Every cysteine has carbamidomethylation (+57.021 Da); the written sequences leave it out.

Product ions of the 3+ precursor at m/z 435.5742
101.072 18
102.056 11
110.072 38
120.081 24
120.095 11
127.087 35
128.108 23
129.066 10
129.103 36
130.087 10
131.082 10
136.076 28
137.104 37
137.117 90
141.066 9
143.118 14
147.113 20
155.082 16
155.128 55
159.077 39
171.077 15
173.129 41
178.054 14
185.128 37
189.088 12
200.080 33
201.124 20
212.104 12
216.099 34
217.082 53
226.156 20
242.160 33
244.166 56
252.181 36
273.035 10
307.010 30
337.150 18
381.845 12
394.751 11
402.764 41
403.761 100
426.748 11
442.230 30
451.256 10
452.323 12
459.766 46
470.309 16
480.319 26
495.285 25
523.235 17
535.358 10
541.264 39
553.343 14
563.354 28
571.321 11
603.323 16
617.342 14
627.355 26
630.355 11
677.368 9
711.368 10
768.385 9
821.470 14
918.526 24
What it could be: {"VTDAPNK(+8)SEISK(+8)": 0.99}
Intensity explained: 25% | Cleavages seen: 8 of 11 | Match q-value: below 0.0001 | Neutral mass: 1303.701 Da | Stretches of unproven order: N6-K7, S8-I10
Marked peaks: {"y1": 155.128, "y2": 242.160, "y5": 571.321, "y7": 821.470, "y8": 918.526, "y8++": 459.766, "y9++": 495.285, "y11++": 603.323, "b2": 201.124, "y1-H2O": 137.117, "y8-NH3++": 451.256, "a2": 173.129, "imm. E": 102.056}

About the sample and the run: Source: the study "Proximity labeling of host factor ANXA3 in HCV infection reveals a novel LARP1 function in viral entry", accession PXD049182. The sample: organism: Homo sapiens; hepatitis C virus; strain: Huh7.5; material: cell lysate streptavidin pull-down; extract: biotinylated proteins, streptavidin enrichment, in-gel trypsin digest. The enzyme used for digestion was trypsin. Instrument and fragmentation method: Q Exactive, HCD.